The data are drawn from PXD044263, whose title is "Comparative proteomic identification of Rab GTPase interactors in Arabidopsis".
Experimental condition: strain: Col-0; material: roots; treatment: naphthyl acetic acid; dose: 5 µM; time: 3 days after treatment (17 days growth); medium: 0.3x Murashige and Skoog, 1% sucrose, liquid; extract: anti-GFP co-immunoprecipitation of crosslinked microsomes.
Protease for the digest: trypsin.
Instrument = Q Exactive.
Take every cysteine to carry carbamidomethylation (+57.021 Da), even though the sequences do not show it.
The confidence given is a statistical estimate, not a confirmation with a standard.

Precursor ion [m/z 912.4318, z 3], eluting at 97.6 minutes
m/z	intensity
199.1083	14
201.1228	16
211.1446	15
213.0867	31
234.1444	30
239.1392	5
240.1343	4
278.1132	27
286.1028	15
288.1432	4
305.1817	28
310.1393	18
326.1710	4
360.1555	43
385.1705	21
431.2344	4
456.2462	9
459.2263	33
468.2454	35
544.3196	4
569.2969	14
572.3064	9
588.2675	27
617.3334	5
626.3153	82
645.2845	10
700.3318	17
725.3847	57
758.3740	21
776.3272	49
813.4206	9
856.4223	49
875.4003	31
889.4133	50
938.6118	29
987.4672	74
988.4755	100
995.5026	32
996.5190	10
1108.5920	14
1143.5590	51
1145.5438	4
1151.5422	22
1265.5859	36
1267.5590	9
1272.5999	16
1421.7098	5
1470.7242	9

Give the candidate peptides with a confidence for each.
{"IPDFVEGMVYNPTEGVMMVGTYASK": 0.99}

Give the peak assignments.
internal PT (199.1083); b2 (211.1446); internal PD (213.0867); y2 (234.1444); internal YN (278.1132); y3 (305.1817); b3 (326.1710); internal PDF (360.1555); internal PTEG (385.1705); internal PDFV (459.2263); y4 (468.2454); y5 (569.2969); b5 (572.3064); internal PDFVE (588.2675); y6 (626.3153); internal PDFVEG (645.2845); y7 (725.3847); b7 (758.3740); y8 (856.4223); b8 (889.4133); y9 (987.4672); b9 (988.4755); y11 (1143.5590); b10 (1151.5422); b11 (1265.5859); y12 (1272.5999)

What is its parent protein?
Delta(24)-sterol reductase (DIM, Q39085), residues 268 to 292.

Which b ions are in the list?
b2, b3, b5, b7, b8, b9, b10 and b11.